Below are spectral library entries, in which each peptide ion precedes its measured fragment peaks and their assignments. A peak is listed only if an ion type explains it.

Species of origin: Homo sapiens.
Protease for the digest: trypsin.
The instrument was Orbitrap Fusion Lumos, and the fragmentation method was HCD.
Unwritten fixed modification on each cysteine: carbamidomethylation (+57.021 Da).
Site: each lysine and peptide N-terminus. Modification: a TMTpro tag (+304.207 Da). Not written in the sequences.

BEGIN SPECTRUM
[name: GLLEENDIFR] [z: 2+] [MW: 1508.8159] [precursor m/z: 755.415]
mass/charge	Relative intensity	assignment
120.081	2002	immonium F
175.119	5696	y1
305.161	1636	y2-NH3
305.214	2912	tag ion
322.188	1432	y2
362.236	942	b1
435.272	9999	y3
475.321	2246	b2
533.273	902	y4-NH3
550.298	861	y4
588.405	2403	b3
664.341	2793	y5
717.447	3557	b4
746.906	1112	p-NH3²⁺
793.384	3893	y6
846.490	2549	b5
922.427	1414	y7
1035.512	1739	y8
1075.559	7249	b7
1188.643	1423	b8
END SPECTRUM
Reliability: 99%

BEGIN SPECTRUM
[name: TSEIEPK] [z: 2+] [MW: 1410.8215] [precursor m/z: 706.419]
mass/charge	Relative intensity	assignment
305.214	823	tag ion
378.267	209	a1
387.237	346	y4-NH3²⁺
406.262	1352	b1
451.320	725	y1
475.284	100	b2-H2O
493.294	511	b2
530.362	109	y2-H2O
548.373	9999	y2
594.342	493	a3
604.327	136	b3-H2O
622.337	2655	b3
659.405	1021	y3-H2O
677.415	1531	y3
697.413	967	p-H2O²⁺
735.421	2809	b4
790.500	911	y4
836.469	688	a5
846.450	262	b5-H2O
864.463	7156	b5
901.529	121	y5-H2O
919.541	361	y5
961.517	193	b6
1006.574	1248	y6
END SPECTRUM
Reliability: 99%

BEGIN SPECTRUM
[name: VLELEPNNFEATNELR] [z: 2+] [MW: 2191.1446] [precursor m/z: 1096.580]
mass/charge	Relative intensity	assignment
175.118	1599	y1
271.177	413	y2-NH3
288.202	1738	y2
305.214	2123	tag ion
376.288	2922	a1
404.283	7356	b1
514.261	377	y4-NH3
517.367	2929	b2
618.415	591	a3
632.336	397	y5
646.409	4229	b3
703.373	1991	y6
759.493	2728	b4
832.418	530	y7
860.541	862	a5
888.536	5923	b5
979.488	364	y8
980.483	434	y8 isotope
1088.074	1216	p-NH3²⁺
1088.570	2784	p-NH3²⁺ isotope
1093.527	584	y9
1287.604	1150	y11-NH3
1304.622	7715	y11
1305.625	9999	y11 isotope
1433.666	1759	y12
1434.667	2838	y12 isotope
1489.789	449	b10
1490.788	506	b10 isotope
1546.747	1421	y13
1658.776	538	y14-NH3
1675.794	678	y14
1788.875	1723	y15
END SPECTRUM
Reliability: 99%

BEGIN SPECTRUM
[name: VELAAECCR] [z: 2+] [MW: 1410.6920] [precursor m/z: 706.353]
mass/charge	Relative intensity	assignment
175.119	3759	y1
305.214	2662	tag ion
318.123	3602	y2-NH3
335.149	1529	y2
376.288	3178	a1
404.283	7355	b1
478.153	5051	y3-NH3
495.180	6076	y3
533.325	3698	b2
618.412	928	a3
624.221	1466	y4
646.410	4208	b3
695.260	2163	y5
717.447	6286	b4
766.296	4212	y6
788.483	5022	b5
879.381	8890	y7
917.526	6131	b6
990.413	1021	y8-H2O
1008.423	9999	y8
1077.560	1139	b7
END SPECTRUM
Reliability: 99%

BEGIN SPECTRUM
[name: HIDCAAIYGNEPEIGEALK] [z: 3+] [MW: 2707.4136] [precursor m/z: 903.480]
mass/charge	Relative intensity	assignment
136.076	636	immonium Y
199.108	609	internal-EP-CO
227.103	2376	internal-EP
244.093	497	internal-NE
301.114	365	internal-GNE
305.214	467	tag ion
335.135	486	internal-YGN
335.696	433	b3²⁺
340.187	786	internal-PEI
415.712	1898	b4²⁺
442.274	1503	b1
451.230	5551	b5²⁺
451.320	4470	y1
464.178	934	internal-YGNE
486.748	9999	b6²⁺
526.251	440	internal-PEIGE
543.291	2524	b7²⁺
555.358	1156	b2
564.405	3054	y2
580.846	1149	y8²⁺
597.288	343	internal-PEIGEA
624.822	508	b8²⁺
635.442	3166	y3
653.333	354	b9²⁺
670.385	1554	b3
710.356	464	b10²⁺
764.484	1185	y4
774.876	1470	b11²⁺
821.505	6552	y5
830.414	806	b4
873.458	534	a5
901.452	2010	b5
934.589	1672	y6
944.493	471	a6
972.489	5322	b6
1057.578	622	a7
1063.630	636	y7
1085.572	4880	b7
1160.683	4716	y8
1248.636	1448	b8
1305.658	677	b9
1419.699	848	b10
1460.788	433	y11
1520.746	464	a11
1548.741	1787	b11
1623.853	334	y12
END SPECTRUM
Reliability: 99%

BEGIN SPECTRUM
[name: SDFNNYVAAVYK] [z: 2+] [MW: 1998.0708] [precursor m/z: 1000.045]
mass/charge	Relative intensity	assignment
305.214	2023	tag ion
392.246	2036	b1
451.320	7591	y1
507.274	6473	b2
614.384	9990	y2
654.343	1512	b3
713.452	5248	y3
768.386	2810	b4
784.489	4764	y4
855.526	7561	y5
882.428	7604	b5
954.594	3297	y6
991.533	3035	p-NH3²⁺
1017.496	3459	a6
1045.490	9999	b6
1116.567	914	a7
1117.657	1212	y7
1144.559	8808	b7
1198.570	1050	b8-NH3
1215.596	7017	b8
1231.701	896	y8
1269.609	1024	b9-NH3
1286.633	6957	b9
1345.743	1155	y9
1385.701	5419	b10
1492.805	915	y10
1548.768	1314	b11
END SPECTRUM
Reliability: 99%